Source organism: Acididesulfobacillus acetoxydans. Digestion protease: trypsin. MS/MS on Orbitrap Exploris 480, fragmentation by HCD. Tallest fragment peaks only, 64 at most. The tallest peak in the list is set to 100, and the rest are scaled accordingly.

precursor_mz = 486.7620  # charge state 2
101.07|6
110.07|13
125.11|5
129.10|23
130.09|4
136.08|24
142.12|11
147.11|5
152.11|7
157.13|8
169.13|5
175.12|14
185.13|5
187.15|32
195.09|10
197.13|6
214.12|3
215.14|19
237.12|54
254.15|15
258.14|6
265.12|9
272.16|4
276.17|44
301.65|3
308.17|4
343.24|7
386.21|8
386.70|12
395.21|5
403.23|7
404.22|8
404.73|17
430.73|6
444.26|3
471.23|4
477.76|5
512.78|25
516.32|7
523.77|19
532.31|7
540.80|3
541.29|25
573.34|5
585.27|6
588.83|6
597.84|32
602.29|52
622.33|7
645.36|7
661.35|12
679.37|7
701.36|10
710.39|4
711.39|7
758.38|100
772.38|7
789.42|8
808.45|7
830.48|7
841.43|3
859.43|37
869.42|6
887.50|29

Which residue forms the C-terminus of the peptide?
The residue is arginine (R).

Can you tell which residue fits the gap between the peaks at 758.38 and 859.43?
The difference is 101.05, which corresponds to threonine (T), residue mass 101.05.

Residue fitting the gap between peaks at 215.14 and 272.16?
Subtraction gives 57.02, which matches the residue mass of glycine (G) (57.02).

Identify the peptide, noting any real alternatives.
LTGVNPDTR
Probability correct: 99%
Lower-ranked matches: nothing close

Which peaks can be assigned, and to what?
175.12 y1+ | 187.15 a2+ | 197.13 b2-H2O+ | 214.12 internal-VN | 215.14 b2+ | 254.15 b3-H2O+ | 258.14 internal-TGV | 272.16 b3+ | 276.17 y2+ | 301.65 y5++ | 471.23 y4-NH3+ | 477.76 precursor-H2O++ | 585.27 y5-NH3+ | 602.29 y5+ | 701.36 y6+ | 758.38 y7+ | 841.43 y8-H2O+ | 859.43 y8+

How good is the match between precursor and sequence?
A theoretical m/z of 486.7591 puts the error at +6.0 ppm.

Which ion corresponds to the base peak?
The signal at m/z 758.38 is annotated y7+: the last 7 residues (GVNPDTR), charge 1+.

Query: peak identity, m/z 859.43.
The annotation at m/z 859.43 is y8+, which stands for the last 8 residues (TGVNPDTR), charge 1+.

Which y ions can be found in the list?
y1, y2, y5, y6, y7 and y8.